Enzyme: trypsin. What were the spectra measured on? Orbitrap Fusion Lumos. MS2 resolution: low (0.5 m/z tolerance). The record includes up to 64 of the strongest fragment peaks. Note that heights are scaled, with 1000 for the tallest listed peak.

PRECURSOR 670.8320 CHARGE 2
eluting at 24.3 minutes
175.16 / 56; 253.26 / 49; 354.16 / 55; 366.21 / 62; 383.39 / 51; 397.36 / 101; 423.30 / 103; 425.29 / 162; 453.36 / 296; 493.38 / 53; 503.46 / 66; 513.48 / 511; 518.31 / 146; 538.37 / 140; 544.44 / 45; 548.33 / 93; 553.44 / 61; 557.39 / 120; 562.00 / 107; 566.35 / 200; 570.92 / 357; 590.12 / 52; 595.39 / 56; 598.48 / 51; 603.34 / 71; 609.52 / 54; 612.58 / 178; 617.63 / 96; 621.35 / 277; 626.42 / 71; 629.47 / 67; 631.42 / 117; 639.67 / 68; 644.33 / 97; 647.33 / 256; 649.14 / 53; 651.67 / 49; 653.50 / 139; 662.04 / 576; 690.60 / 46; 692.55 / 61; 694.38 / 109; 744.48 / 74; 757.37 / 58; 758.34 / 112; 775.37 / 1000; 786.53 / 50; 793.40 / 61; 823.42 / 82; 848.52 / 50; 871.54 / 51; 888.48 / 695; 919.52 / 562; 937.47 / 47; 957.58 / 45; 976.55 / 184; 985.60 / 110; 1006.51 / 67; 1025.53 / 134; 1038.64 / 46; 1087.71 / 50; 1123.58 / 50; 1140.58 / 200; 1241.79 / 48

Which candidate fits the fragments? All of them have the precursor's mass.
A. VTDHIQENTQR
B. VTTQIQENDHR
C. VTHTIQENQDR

A
Counting the matched b and y ions gives 17 for A, 5 for B and 5 for C.

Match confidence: confident, 99%
Annotated peaks:
y6: 775.37
y7: 888.48
precursor-H2O^2+: 662.04
b8-H2O: 919.52
y8^2+: 513.48
y9^2+: 570.92
b4: 453.36
y10^2+: 621.35
y5: 647.33
b5: 566.35
y9: 1140.58
a4: 425.29
y4: 518.31
a5: 538.37
y8: 1025.53
y6-NH3: 758.34
b6: 694.38
y9-H2O^2+: 562.00
b5-H2O: 548.33
b7: 823.42
y5-H2O: 629.47
y6-H2O: 757.37
y1: 175.16
y7-NH3: 871.54
y9-NH3: 1123.58
b8: 937.47
b9: 1038.64